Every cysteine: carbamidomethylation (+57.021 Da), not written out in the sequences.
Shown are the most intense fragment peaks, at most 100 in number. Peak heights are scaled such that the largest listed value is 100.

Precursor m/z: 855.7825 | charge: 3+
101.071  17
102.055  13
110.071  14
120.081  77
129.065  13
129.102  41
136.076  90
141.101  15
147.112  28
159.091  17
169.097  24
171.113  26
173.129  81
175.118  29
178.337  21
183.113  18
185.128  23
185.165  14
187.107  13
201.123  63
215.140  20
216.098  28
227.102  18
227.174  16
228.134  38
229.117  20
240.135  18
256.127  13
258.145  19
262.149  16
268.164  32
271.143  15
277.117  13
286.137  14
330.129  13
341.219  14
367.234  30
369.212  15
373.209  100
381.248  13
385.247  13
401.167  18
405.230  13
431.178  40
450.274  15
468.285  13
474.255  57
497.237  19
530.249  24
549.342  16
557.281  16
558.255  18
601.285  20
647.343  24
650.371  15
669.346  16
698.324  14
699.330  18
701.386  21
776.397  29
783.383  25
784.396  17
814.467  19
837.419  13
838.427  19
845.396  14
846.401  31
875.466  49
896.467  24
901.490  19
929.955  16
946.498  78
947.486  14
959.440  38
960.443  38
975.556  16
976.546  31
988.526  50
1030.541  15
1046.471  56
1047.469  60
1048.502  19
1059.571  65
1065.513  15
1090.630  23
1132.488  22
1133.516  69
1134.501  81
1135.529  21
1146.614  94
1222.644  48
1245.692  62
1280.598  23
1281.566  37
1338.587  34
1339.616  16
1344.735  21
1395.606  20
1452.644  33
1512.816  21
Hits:
#1 SLDDVALSIINTTYASSINLTPEK (0.99)
Mods: none | Elemental formula: C112H185N27O41 | Calculated monoisotopic mass: 2564.3221 Da | Error: +1.4 ppm | Matched intensity: 33% | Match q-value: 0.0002 | Taxon: Vibrio cholerae | Observed mass: 2564.326 Da
Marked peaks: 147.112 is y1, 373.209 is y3, 187.107 is y3^2, 474.255 is y4, 701.386 is y6, 814.467 is y7, 901.490 is y8, 988.526 is y9, 1059.571 is y10, 1222.644 is y11, 201.123 is b2, 431.178 is b4, 530.249 is b5, 601.285 is b6, 129.102 is y1-H2O, 258.145 is y2-H2O, 229.117 is y4-NH3^2, 183.113 is b2-H2O, 783.383 is b8-H2O, 896.467 is b9-H2O, 173.129 is a2, 330.129 is DDV internal, 341.219 is IIN internal, 385.247 is ALSI internal, 401.167 is DDVA internal, 102.055 is imm E, 136.076 is imm Y

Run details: Origin (species): Vibrio cholerae O1 biovar El Tor str. N16961. Membrane fractions of Vibrio cholerae wild type, a glpG deletion mutant and an rssP insertion mutant were compared by label-free proteomics. The aim was to find proteins that need the rhomboid proteases GlpG or RssP for membrane localization. Recorded for this sample: strain: N16961; material: membrane fraction; fraction: gel band 10. Proteolysis: trypsin. MS used: Orbitrap Fusion Lumos.